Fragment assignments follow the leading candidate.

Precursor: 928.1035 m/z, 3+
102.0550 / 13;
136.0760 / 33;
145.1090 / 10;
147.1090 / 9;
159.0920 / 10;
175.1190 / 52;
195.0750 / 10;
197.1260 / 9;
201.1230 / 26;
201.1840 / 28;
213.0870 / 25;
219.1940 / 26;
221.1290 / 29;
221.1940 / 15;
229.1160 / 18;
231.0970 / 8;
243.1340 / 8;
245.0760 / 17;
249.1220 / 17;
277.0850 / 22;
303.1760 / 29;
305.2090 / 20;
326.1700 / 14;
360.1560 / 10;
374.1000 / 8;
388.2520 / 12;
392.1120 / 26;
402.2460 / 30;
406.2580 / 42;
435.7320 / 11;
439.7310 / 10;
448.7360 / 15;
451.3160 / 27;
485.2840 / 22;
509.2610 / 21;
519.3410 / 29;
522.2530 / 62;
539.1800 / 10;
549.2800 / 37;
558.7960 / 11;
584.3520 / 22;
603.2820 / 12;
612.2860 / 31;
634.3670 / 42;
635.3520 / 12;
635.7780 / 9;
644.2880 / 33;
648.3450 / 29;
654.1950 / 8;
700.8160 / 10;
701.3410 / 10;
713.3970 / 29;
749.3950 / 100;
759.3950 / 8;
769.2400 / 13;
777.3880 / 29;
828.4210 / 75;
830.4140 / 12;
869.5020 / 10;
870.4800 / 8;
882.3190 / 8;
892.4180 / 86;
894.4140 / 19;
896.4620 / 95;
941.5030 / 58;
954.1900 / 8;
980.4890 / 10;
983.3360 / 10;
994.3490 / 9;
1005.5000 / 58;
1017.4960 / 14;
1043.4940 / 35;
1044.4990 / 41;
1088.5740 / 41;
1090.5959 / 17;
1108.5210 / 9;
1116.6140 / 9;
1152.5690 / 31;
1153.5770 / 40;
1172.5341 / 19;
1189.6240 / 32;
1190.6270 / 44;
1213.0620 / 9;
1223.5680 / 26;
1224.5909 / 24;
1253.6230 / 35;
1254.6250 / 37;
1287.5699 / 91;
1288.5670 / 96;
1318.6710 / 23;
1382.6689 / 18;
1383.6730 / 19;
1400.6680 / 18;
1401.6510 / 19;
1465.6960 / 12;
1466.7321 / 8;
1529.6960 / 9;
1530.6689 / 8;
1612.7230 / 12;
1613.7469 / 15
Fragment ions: b4 749.3950 | b8 isotope 1288.5670 | b5 896.4620 | b8 1287.5699 | y7 892.4180 | y7-CH4SO 828.4210 | y8 1005.5000 | y8-CH4SO 941.5030 | y1 175.1190 | y10-CH4SO isotope 1190.6270 | b1 406.2580 | b3 634.3670 | b6 isotope 1044.4990 | y9-CH4SO 1088.5740 | y9 isotope 1153.5770 | y10 isotope 1254.6250 | y4 549.2800 | b6 1043.4940 | y10 1253.6230 | y10-CH4SO 1189.6240 | y9 1152.5690 | y3 402.2460 | y5 648.3450 | y2 303.1760 | y6 777.3880 | b2 519.3410 | b8-CH4SO 1223.5680 | internal M(ox)ED 392.1120 | y5-CH4SO 584.3520 | y4-CH4SO 485.2840 | tag ion 305.2090 | b7 1172.5341 | y11 isotope 1383.6730 | y11 1382.6689 | b9 1400.6680 | Imm-E 102.0550 | b11-H2O 1612.7230 | b10-CH4SO 1465.6960 | internal DFM(ox)E 539.1800 | b10 1529.6960 | internal M(ox)ED-H2O 374.1000
What it could be:
1. (itraq8)-TLDDFM(ox)EDLETFLDEVM(ox)VQR - confident, 99%
Mods: an iTRAQ 8-plex tag on the N-terminus, oxidation on M6 and oxidation on M17
Elemental formula: C113[13C]7H188N27[15N]O43S2
Theoretical neutral mass: 2781.3032 Da
Intensity explained: 63%
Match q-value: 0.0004
Protein's organism: Phaeodactylum tricornutum

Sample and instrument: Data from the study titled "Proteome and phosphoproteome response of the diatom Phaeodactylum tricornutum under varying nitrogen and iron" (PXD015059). The sample was prepared from Phaeodactylum tricornutum. Conditions of this sample: material: cells. For digestion, trypsin was used. Note that the instrument was LTQ Orbitrap Velos.